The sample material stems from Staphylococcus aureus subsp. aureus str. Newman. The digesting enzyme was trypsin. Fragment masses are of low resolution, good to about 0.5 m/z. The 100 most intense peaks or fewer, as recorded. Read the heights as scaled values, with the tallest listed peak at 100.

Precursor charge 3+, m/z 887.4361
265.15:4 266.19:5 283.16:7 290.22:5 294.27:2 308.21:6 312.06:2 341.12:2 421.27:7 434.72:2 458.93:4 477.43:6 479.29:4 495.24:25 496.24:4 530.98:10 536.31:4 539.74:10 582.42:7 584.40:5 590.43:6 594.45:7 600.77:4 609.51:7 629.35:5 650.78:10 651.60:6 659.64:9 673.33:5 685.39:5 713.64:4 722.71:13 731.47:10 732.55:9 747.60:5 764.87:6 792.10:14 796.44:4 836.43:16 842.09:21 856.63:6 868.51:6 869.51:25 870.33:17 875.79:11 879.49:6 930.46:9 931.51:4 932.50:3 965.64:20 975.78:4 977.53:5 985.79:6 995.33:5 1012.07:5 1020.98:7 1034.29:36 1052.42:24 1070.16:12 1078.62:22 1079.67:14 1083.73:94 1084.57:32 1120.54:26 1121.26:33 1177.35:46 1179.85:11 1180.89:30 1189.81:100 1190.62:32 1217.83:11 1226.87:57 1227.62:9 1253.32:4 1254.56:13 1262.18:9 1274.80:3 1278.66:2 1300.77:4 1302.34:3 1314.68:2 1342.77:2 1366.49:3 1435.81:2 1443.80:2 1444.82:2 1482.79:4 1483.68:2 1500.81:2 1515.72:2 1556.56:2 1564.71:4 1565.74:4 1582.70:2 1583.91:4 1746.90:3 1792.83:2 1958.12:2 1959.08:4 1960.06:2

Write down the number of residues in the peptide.
Residue count: 23.

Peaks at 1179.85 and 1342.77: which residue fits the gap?
The separation is 162.92, consistent with tyrosine (Y) at residue mass 163.06.

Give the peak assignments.
y2 (283.16), y4 (495.24), y5 (594.45), y6 (731.47), y7 (868.51), y9 (1078.62), y9 2+ (539.74), y10 (1179.85), y10 2+ (590.43), y11 (1342.77), y12 (1443.80), y18 2+ (1052.42), y19 2+ (1120.54), y20 2+ (1177.35), y21 2+ (1226.87), y22 2+ (1262.18), y22 3+ (842.09), b3 (308.21), b4 (421.27), b6 (673.33), b8 (930.46), b11 2+ (609.51), b12 2+ (659.64), b14 (1582.70), b14 2+ (792.10), b16 (1792.83), b17 2+ (965.64), b18 2+ (1034.29), b19 2+ (1083.73), b21 2+ (1189.81), y2-H2O (265.15), y2-NH3 (266.19), y4-H2O (477.43), b3-H2O (290.22), b12-H2O 2+ (650.78), b14-H2O (1564.71), y12 2+ or b19 3+ (722.71), y21-H2O 2+ or b11 (1217.83), y4 isotope (496.24), b8 isotope (931.51), y9 isotope (1079.67), y12 isotope (1444.82)

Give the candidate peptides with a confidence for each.
1. HAVLHDEQTGETYTPLHHVPDQK(+8), almost certain, 99%

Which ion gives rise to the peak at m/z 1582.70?
That peak, m/z 1582.70, is b14: the first 14 residues (HAVLHDEQTGETYT), charge 1+.

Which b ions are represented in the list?
b3, b4, b6, b8, b11, b12, b14, b16, b17, b18, b19 and b21.